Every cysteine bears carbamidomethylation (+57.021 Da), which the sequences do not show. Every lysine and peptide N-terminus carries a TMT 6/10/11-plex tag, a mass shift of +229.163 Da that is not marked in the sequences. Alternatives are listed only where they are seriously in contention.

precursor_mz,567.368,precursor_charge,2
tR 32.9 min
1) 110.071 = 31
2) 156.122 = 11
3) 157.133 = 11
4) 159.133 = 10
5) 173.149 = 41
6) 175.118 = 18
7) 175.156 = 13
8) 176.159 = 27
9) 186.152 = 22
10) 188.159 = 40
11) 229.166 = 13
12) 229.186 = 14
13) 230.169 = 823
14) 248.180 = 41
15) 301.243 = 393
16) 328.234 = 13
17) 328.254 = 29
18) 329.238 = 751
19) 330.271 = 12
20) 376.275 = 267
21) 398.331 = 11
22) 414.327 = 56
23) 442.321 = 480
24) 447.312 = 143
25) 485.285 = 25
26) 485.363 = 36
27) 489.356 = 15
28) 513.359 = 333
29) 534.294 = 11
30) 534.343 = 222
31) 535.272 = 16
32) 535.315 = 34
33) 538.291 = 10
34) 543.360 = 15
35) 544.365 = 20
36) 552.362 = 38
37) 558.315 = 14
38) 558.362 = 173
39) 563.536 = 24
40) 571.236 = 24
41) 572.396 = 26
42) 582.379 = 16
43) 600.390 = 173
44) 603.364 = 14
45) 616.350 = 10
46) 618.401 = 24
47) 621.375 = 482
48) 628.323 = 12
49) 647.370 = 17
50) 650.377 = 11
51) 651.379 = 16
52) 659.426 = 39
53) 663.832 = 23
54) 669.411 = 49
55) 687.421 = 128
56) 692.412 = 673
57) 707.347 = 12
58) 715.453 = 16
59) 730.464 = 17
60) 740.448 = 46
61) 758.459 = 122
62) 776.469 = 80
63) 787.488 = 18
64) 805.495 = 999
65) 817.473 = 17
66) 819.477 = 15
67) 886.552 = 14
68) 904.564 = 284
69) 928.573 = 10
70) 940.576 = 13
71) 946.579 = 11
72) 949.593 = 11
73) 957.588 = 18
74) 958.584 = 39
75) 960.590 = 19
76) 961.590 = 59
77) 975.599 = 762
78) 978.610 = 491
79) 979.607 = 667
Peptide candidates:
* VLASSAK (prob. 99%)
Mods: only the fixed ones | Calculated monoisotopic mass: 1132.7222 Da | Protein: Albumin (ALB, P49064) | Taxon: Felis catus | Observed mass: 1132.721 Da
What each peak is: {"intact tag": 230.169, "a1": 301.243, "b1": 329.238, "y1": 376.275, "a2": 414.327, "b2": 442.321, "y2": 447.312, "a3": 485.363, "b3": 513.359, "y3": 534.343, "p-H2O++": 558.362, "a4": 572.396, "b4-H2O": 582.379, "b4": 600.390, "y4-H2O": 603.364, "y4": 621.375, "a5": 659.426, "b5-H2O": 669.411, "b5": 687.421, "y5": 692.412, "a6": 730.464, "b6-H2O": 740.448, "b6": 758.459, "y6-H2O": 787.488, "y6": 805.495}

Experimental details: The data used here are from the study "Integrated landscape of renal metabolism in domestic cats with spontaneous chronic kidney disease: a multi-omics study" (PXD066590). The sample is from Felis catus. Enzymatic digestion was performed using trypsin. These spectra were measured on Orbitrap Fusion Lumos.